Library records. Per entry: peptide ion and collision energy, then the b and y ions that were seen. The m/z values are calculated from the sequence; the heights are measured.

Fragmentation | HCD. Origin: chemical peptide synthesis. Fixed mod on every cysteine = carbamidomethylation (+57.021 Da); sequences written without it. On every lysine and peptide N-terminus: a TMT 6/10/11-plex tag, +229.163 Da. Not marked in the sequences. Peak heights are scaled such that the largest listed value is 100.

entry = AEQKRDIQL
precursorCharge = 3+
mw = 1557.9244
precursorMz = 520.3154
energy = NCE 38
m/z          Height       label
132.102      36.36        y_1
260.160      18.18        y_2
301.207      27.27        b_1
430.250      63.64        b_2
458.287      100.00       b_4^2+
558.308      13.64        b_3
565.348      50.00        y_7^2+
593.851      18.18        b_6^2+
629.869      31.82        y_8^2+
644.373      59.09        y_5
650.393      18.18        b_7^2+

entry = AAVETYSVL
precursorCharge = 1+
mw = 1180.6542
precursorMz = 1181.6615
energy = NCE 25
m/z          Height       label
301.207      22.00        b_1
471.313      58.98        b_3
600.355      73.00        b_4
701.403      56.01        b_5
864.466      87.01        b_6
951.498      100.00       b_7
1050.567     89.99        b_8

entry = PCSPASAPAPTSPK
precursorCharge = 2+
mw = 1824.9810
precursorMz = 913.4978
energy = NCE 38
m/z          Height       label
327.223      1.00         b_1
376.276      18.01        y_1
473.328      100.00       y_2
487.254      25.00        b_2
560.361      22.00        y_3
574.286      33.01        b_3
661.408      3.00         y_4
742.376      13.00        b_5
758.461      39.99        y_5
829.408      25.00        b_6
900.445      31.01        b_7
926.551      26.00        y_7
1068.535     14.00        b_9
1084.620     3.00         y_9
1252.710     5.00         y_11
1266.635     2.00         b_11
1353.667     3.00         b_12

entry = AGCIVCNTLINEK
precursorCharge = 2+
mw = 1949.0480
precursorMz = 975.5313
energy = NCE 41
m/z          Height       label
301.207      28.00        b_1
358.229      23.00        b_2
376.276      41.99        y_1
505.318      18.99        y_2
518.259      100.00       b_3
619.361      34.01        y_3
631.344      60.99        b_4
730.412      41.99        b_5
732.445      17.00        y_4
845.529      7.00         y_5
890.443      16.00        b_6
946.577      5.00         y_6
1004.485     24.00        b_7
1105.533     17.00        b_8
1218.617     7.00         b_9
1220.651     3.00         y_8
1319.719     2.00         y_9
1331.701     3.00         b_10

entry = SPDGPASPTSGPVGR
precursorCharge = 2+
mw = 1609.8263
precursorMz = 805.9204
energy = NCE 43
m/z          Height       label
175.119      56.98        y_1
232.140      20.00        y_2
317.202      100.00       b_1
331.209      3.00         y_3
428.262      22.00        y_4
485.283      32.01        y_5
529.282      89.01        b_3
572.315      20.00        y_6
586.303      50.98        b_4
673.363      7.00         y_7
683.356      9.00         b_5
754.393      23.00        b_6
770.416      33.01        y_8
841.425      17.00        b_7
857.448      11.00        y_9
928.485      5.00         y_10
938.478      1.00         b_8
1025.537     7.00         y_11
1039.526     4.00         b_9
1082.559     60.01        y_12
1183.579     2.00         b_11
1197.586     3.00         y_13
1294.639     5.00         y_14
1436.722     1.00         b_14

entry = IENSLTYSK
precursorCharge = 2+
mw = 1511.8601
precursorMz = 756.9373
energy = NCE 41
m/z          Height       label
343.254      100.00       b_1
376.276      60.99        y_1
463.308      73.00        y_2
472.297      91.99        b_2
586.340      75.00        b_3
626.371      49.00        y_3
673.372      96.00        b_4
727.419      47.00        y_4
786.456      42.99        b_5
840.503      14.00        y_5
887.504      28.00        b_6
927.535      11.00        y_6
1041.578     7.00         y_7
1050.567     5.00         b_7
1137.599     3.00         b_8
1170.620     7.00         y_8

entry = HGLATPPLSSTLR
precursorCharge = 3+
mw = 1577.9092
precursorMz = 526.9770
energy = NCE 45
m/z          Height       label
175.119      39.50        y_1
184.118      20.98        b_1^2+
212.629      17.29        b_2^2+
269.171      13.57        b_3^2+
288.203      6.17         y_2
304.690      6.17         b_4^2+
355.213      1.23         b_5^2+
367.229      34.57        b_1
387.229      6.17         y_7^2+
389.251      3.70         y_3
424.251      100.00       b_2
435.756      3.70         y_8^2+
476.283      9.88         y_4
537.335      72.85        b_3
563.315      56.79        y_5
608.372      41.97        b_4
676.399      35.79        y_6
709.419      4.94         b_5
773.452      83.94        y_7
870.504      20.98        y_8

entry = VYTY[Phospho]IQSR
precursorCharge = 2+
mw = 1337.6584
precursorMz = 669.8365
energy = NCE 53
m/z          Height       label
175.119      89.99        y_1
262.151      35.01        y_2
329.239      100.00       b_1
390.210      12.00        y_3
492.302      62.99        b_2
503.294      6.00         y_4
593.350      40.99        b_3
746.323      2.00         y_5
836.379      3.00         b_4

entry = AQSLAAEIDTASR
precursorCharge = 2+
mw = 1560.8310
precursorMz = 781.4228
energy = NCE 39
m/z          Height       label
175.119      30.00        y_1
262.151      7.00         y_2
301.207      37.01        b_1
333.188      7.00         y_3
429.266      25.00        b_2
434.236      100.00       y_4
516.298      29.00        b_3
549.263      6.00         y_5
629.382      28.00        b_4
662.347      13.00        y_6
700.419      33.01        b_5
771.456      22.00        b_6
791.389      3.00         y_7
862.427      8.00         y_8
900.499      31.01        b_7
933.464      11.00        y_9
1013.583     4.00         b_8
1046.548     7.00         y_10
1128.610     12.00        b_9
1133.580     9.00         y_11
1229.657     2.00         b_10
1261.638     7.00         y_12
1300.695     1.00         b_11
1387.727     5.00         b_12

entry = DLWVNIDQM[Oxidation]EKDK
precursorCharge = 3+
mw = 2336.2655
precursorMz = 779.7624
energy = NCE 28
m/z          Height       label
345.197      82.86        b_1
376.276      100.00       y_1
424.784      25.71        y_3^2+
458.281      62.84        b_2
489.305      14.28        y_4^2+
491.303      17.14        y_2
626.852      31.42        y_6^2+
644.361      82.86        b_3
684.366      2.86         y_7^2+
743.429      57.13        b_4
797.929      11.43        y_9^2+
847.463      11.43        y_10^2+
848.561      8.57         y_3
857.472      51.42        b_5
940.503      8.57         y_11^2+
970.556      20.00        b_6
977.603      11.43        y_4
981.506      17.14        b_12^2+
997.045      5.71         y_12^2+
1085.583     68.55        b_7
1213.641     8.57         b_8
1367.724     2.86         y_7
1962.004     2.86         b_12

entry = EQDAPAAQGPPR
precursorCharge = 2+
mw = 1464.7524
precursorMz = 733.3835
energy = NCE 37
m/z          Height       label
175.119      6.00         y_1
272.172      2.00         y_2
359.213      29.00        b_1
369.224      11.00        y_3
426.246      11.00        y_4
487.271      12.00        b_2
554.305      4.00         y_5
602.298      91.02        b_3
625.342      5.00         y_6
673.335      36.01        b_4
696.379      3.00         y_7
770.388      4.00         b_5
793.432      32.01        y_8
841.425      16.00        b_6
864.469      100.00       y_9
912.462      16.00        b_7
979.496      13.00        y_10
1040.521     14.00        b_8
1097.542     21.00        b_9
1107.554     18.99        y_11

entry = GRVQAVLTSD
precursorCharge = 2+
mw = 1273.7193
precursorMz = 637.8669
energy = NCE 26
m/z          Height       label
134.045      1.00         y_1
221.077      21.00        y_2
322.124      18.01        y_3
371.232      5.00         b_5^2+
420.766      32.01        b_6^2+
435.209      9.00         y_4
443.293      3.00         b_2
477.308      62.01        b_7^2+
527.832      100.00       b_8^2+
571.348      83.98        b_9^2+
670.420      5.00         b_4
741.457      5.00         b_5
840.525      21.00        b_6
953.609      35.01        b_7
1054.657     13.00        b_8

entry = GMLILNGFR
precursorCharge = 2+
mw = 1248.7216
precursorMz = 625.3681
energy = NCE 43
m/z          Height       label
175.119      54.00        y_1
287.192      25.00        b_1
322.187      5.00         y_2
379.209      11.00        y_3
418.232      52.98        b_2
493.252      9.00         y_4
531.316      100.00       b_3
606.336      10.00        y_5
644.400      66.02        b_4
719.420      8.00         y_6
757.484      17.00        b_5
832.504      7.00         y_7
871.527      9.00         b_6
928.549      7.00         b_7
963.544      4.00         y_8